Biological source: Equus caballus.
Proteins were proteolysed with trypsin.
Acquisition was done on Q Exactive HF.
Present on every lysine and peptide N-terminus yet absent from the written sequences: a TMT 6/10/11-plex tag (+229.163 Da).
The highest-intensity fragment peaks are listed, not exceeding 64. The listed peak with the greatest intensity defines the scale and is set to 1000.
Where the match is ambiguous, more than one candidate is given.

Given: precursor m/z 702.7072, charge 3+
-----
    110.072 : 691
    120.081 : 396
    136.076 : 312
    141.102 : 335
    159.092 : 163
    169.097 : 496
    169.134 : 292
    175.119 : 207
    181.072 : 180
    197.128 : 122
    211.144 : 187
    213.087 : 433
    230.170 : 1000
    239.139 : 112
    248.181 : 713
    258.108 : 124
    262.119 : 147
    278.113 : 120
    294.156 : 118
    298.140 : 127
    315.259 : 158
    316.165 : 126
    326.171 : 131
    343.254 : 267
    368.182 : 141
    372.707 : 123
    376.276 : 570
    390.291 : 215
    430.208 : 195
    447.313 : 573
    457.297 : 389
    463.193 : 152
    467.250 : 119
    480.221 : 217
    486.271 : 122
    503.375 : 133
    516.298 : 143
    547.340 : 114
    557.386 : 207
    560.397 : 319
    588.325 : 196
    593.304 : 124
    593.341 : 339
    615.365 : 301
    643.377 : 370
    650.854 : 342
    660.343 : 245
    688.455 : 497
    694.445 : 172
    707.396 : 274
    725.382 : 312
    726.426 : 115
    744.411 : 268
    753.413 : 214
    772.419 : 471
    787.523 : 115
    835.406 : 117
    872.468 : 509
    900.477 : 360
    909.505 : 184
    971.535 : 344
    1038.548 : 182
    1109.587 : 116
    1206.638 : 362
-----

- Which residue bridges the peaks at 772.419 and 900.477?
  The gap comes to 128.058. The residue that fits is glutamine (Q), residue mass 128.059.

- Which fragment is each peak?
  110.072 -> imm H, 159.092 -> imm W, 175.119 -> y1, 230.170 -> cleaved tag, 298.140 -> internal-PAE, 315.259 -> a1, 343.254 -> b1, 457.297 -> b2, 588.325 -> y4, 643.377 -> b3, 725.382 -> y5, 772.419 -> b4, 900.477 -> b5, 909.505 -> y7, 1038.548 -> y8, 1109.587 -> y9, 1206.638 -> y10

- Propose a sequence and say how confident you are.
  INWEQPAEAIHNWIR
Estimated probability: 99%
Could also be: none
Probably mixed in: GQTVEQVYNAVGALAK/3 at m/z 702.73, with 376.276 -> y1, 447.313 -> y2, 516.298 -> b3, 560.397 -> y3, 615.365 -> b4, 688.455 -> y5, 744.411 -> b5, 787.523 -> y6, 872.468 -> b6, 971.535 -> b7